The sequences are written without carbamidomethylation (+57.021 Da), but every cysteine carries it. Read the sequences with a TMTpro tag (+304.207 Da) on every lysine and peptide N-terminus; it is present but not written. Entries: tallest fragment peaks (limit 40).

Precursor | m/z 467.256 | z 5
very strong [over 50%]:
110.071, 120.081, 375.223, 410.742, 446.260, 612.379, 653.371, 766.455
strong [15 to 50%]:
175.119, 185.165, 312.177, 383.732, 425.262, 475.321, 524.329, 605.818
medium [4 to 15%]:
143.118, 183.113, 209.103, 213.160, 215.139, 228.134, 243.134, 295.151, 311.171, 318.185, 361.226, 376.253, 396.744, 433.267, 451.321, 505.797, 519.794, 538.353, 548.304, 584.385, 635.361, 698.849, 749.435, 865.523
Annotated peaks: 175.119: y1 +R, 312.177: y2 +H, 425.262: y3 +L, 524.329: y4 +V, 653.371: y5 +E, 766.455: y6 +I, 383.732: y6++, 865.523: y7 +V, 433.267: y7++, 376.253: b1 +A, 475.321: b2 +V, 612.379: b3 +H, 749.435: b4 +H, 375.223: b4++, 410.742: b5++ +A, 446.260: b6++ +A, 519.794: b7++ +F, 548.304: b8++ +G, 605.818: b9++ +D, 698.849: b11++ +EG, 295.151: y2-NH3, 635.361: y5-H2O, 318.185: y5-H2O++, 584.385: a3, 185.165: VI-CO internal, 209.103: HA internal, 213.160: VI internal, 215.139: IE-CO internal, 228.134: GAV internal, 243.134: IE internal, 110.071: imm H, 120.081: imm F
Best hit: AVHHAAFGDEGAVIEVLHR (99%)
Modifications: only the fixed ones
Formula: C98[13C]7H163N29[15N]2O29
Calculated mass: 2331.2409 Da
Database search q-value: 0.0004
Protein: E3 ubiquitin-protein ligase MIB1 (MIB1, Q86YT6)
Residues: 500-518
Observed mass: 2331.244 Da
Stretches of unproven order: E10-G11

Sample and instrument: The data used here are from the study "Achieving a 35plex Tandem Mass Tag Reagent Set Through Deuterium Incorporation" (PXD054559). The origin of the sample is Homo sapiens. Experimental condition: material: cells. The sample was digested using trypsin. Fragmentation: HCD.